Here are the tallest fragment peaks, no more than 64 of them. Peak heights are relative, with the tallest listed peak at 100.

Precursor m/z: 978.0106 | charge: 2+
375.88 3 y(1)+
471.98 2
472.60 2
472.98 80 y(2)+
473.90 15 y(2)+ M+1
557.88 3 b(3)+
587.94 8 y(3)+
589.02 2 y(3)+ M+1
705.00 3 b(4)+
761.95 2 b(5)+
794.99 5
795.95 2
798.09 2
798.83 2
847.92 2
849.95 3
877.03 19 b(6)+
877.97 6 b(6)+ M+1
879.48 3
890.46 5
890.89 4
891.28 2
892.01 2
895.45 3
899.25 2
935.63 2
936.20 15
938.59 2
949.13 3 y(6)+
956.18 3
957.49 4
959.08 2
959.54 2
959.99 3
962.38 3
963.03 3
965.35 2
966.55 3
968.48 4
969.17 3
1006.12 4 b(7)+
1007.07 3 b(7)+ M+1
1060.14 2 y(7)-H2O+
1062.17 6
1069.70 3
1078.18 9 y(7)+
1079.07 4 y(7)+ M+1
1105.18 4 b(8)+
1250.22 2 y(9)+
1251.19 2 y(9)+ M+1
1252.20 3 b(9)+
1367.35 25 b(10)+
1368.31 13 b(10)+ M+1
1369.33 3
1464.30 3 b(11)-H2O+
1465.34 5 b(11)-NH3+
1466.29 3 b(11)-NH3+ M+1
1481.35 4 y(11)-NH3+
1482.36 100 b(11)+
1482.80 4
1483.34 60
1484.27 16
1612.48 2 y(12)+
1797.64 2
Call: [+229.1629]-LNTFGDEVFN[+0.9840]DPK[+229.1629]
Estimated probability: 98%
Formula: C83[13C]8H137N17[15N]2O28; Calculated monoisotopic mass: 1954.0090 Da; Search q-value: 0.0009; Source protein: Laminin subunit gamma-1 (LAMC1, P11047); Precursor neutral mass: 1954.007 Da; Stretches of unproven order: N2-T3

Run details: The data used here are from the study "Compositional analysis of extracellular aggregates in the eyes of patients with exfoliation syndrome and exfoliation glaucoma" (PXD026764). Sample organism: Homo sapiens. Sample conditions: material: lens capsule; fraction: 21% acetonitrile elution step. Protease for the digest: trypsin. Precursors were fragmented using CID; instrument: Orbitrap Fusion. Expect fragment mass errors of up to 0.5 m/z.